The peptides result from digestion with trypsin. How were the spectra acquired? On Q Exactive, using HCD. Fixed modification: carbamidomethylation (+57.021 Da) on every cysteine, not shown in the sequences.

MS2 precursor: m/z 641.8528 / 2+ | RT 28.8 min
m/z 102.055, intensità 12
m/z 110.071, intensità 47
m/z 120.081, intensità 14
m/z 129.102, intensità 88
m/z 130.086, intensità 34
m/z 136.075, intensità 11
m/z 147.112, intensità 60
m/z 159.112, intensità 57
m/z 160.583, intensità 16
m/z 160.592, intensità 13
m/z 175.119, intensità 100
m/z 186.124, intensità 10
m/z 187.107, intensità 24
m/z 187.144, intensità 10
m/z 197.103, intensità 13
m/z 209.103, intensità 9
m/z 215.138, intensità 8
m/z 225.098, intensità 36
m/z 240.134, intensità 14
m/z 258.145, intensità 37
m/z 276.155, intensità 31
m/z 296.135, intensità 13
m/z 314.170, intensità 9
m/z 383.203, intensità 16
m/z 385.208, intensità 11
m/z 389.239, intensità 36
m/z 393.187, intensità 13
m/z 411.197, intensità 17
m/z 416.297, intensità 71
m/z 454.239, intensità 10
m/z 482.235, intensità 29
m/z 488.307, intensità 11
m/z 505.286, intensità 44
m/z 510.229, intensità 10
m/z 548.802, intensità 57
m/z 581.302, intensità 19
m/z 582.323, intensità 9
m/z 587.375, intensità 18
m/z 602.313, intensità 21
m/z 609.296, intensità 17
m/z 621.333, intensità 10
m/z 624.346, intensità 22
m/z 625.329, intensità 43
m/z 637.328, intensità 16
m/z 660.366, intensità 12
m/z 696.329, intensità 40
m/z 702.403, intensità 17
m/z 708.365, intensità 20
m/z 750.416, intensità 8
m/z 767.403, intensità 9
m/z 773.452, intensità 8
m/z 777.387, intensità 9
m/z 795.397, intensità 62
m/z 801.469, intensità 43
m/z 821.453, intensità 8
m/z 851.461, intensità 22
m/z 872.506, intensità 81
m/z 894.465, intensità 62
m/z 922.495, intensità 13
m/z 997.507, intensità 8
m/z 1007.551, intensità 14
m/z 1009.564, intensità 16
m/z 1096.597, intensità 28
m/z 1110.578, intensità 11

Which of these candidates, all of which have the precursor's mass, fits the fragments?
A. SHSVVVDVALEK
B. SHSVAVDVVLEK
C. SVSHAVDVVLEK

SVSHAVDVVLEK, option C.

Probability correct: 99%
Peak labels: 102.055 = immonium E | 110.071 = immonium H | 129.102 = y1-H2O | 130.086 = y1-NH3 | 147.112 = y1 | 159.112 = a2 | 187.107 = b2 | 197.103 = int SH-CO | 209.103 = int HA | 225.098 = int SH | 258.145 = y2-H2O | 276.155 = y2 | 296.135 = int SHA | 314.170 = int VDV | 383.203 = a4 | 385.208 = int AVDV | 389.239 = y3 | 393.187 = b4-H2O | 411.197 = b4 | 454.239 = a5 | 482.235 = b5 | 488.307 = y4 | 505.286 = y9++ | 548.802 = y10++ | 581.302 = b6 | 587.375 = y5 | 696.329 = b7 | 702.403 = y6 | 767.403 = a8 | 777.387 = b8-H2O | 795.397 = b8 | 801.469 = y7 | 872.506 = y8 | 894.465 = b9 | 1007.551 = b10 | 1009.564 = y9 | 1096.597 = y10